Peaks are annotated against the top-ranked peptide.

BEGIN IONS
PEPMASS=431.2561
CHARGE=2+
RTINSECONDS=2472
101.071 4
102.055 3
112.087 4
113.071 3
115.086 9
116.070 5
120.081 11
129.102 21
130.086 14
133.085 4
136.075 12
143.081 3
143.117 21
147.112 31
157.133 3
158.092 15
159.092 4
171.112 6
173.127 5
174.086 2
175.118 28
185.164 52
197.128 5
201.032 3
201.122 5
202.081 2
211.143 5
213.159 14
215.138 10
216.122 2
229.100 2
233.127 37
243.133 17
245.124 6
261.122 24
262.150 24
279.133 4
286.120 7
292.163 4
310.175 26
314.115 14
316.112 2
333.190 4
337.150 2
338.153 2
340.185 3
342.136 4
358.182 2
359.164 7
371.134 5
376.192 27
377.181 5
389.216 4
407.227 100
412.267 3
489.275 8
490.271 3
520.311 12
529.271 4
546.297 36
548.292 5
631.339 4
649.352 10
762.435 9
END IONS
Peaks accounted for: y1+ +K at 147.112, y2+ +Y at 310.175, y3+ +P at 407.227, y4+ +I at 520.311, y5+ +E at 649.352, y6+ +L at 762.435, b2+ +VL at 213.159, y1-H2O+ at 129.102, y1-NH3+ at 130.086, y2-H2O+ at 292.163, y3-H2O+ at 389.216, y5-H2O+ at 631.339, a2+ at 185.164, int. EIP at 340.185, E immonium at 102.055, Y immonium at 136.075
Assignment: VLEIPYK (0.99)
PTMs: none
Intensity explained: 43%
Bond coverage: 6 of 6
Precursor neutral mass: 860.498 Da

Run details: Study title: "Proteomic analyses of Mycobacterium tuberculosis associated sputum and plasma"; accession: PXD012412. Species in the dataset: Mycobacterium tuberculosis and Homo sapiens. Experimental condition: extract: FASP tryptic digest. Peptides were generated by digestion with trypsin. Measured on Q Exactive (HCD).